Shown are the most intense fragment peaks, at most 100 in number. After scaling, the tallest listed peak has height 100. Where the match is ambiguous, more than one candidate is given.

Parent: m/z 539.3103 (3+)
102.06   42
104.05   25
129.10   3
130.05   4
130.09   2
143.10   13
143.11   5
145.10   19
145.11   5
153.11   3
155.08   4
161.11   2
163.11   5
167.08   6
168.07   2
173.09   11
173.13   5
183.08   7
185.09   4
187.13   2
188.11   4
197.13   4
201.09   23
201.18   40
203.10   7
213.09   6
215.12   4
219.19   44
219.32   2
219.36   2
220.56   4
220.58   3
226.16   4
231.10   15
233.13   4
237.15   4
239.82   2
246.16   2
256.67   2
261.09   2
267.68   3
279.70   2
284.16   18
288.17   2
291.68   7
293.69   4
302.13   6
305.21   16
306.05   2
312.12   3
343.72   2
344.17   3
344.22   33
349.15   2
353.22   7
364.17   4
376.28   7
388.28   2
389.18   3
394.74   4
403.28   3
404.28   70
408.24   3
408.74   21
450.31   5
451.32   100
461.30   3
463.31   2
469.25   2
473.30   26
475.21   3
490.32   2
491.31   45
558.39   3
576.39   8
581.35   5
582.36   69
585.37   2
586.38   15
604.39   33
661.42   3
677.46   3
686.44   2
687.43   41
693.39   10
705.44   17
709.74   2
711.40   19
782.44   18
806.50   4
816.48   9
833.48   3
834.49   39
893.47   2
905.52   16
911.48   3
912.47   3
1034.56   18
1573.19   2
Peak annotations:
ion	m/z
y1	451.32
y1 2+	226.16
y2	582.36
y2 2+	291.68
y3	711.40
y4	782.44
y5	911.48
b1	404.28
b2	491.31
b3	604.39
b4	705.44
b5	834.49
b6	905.52
b7	1034.56
y3-H2O	693.39
y5-H2O	893.47
b2-H2O	473.30
b3-H2O	586.38
b4-H2O	687.43
a1	376.28
a2	463.31
internal EA-CO	173.09
internal EA-H2O	183.08
internal EA	201.09
internal TE-CO	203.10
internal TE-H2O	213.09
internal TE	231.10
internal TEA	302.13
immonium E	102.06
immonium M	104.05
cleaved tag	305.21
y5 isotope	912.47
Potential peptides:
- (itraq8)-VSLTEAEMK(itraq8) (confidence 0.99)
Elemental formula: C56[13C]14H122N16[15N]2O22S
Error: -1.3 ppm
Matched intensity: 65%
Cleavages seen: 8 of 8
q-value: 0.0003
Source protein: Spermatogonial stem-cell renewal factor (C7M84_019389, A0A3R7P724)
Residues: 530-538
Protein's organism: Penaeus vannamei
Residues the ladder does not order: none

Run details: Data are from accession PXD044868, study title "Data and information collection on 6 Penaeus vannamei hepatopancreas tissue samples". In terms of species, the sample is from Penaeus vannamei. Experimental condition: material: hepatopancreas; treatment: white spot syndrome virus infection; time: 12 h post infection. The digestion used trypsin. The data come from Q Exactive HF.